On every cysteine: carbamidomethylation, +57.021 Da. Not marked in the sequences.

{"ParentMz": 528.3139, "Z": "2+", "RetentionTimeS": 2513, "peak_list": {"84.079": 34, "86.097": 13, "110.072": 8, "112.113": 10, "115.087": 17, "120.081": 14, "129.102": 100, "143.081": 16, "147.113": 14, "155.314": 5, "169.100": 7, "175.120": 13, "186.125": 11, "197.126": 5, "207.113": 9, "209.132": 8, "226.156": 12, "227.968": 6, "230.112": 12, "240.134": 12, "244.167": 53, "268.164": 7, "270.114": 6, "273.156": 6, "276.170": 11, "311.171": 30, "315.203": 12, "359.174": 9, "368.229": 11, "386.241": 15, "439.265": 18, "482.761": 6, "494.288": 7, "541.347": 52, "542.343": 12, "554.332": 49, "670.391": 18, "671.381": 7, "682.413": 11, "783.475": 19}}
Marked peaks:
m/z 175.12: y1+ +R
m/z 541.35: y5+
m/z 670.39: y6+ +E
m/z 783.48: y7+ +L
m/z 273.16: b3+ +SGK
m/z 386.24: b4+ +L
m/z 368.23: b4-H2O+
m/z 86.10: L/I immonium
Best match: SGKLEPVIGR (prob. 0.90)
Modified residues: none; Chemical formula: C46H82N14O14; Theoretical neutral mass: 1054.6135 Da; Explained intensity: 21%; Bond coverage: 4 of 9; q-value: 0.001; Source protein: ATP-dependent Clp protease, ATP-binding subunit (SP_2194, A0A0H2USJ7); Protein positions: 202-211; Taxon: Streptococcus pneumoniae; Order not shown by the fragments: S1-K3, P6-G9

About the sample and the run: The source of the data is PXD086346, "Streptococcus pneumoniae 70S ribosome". Biological source: Streptococcus pneumoniae TIGR4. Sample conditions: strain: TIGR4; material: purified 70S ribosome; extract: in-gel trypsin digest, three gel slices. The digest was prepared with trypsin. Acquisition was done on Q Exactive HF.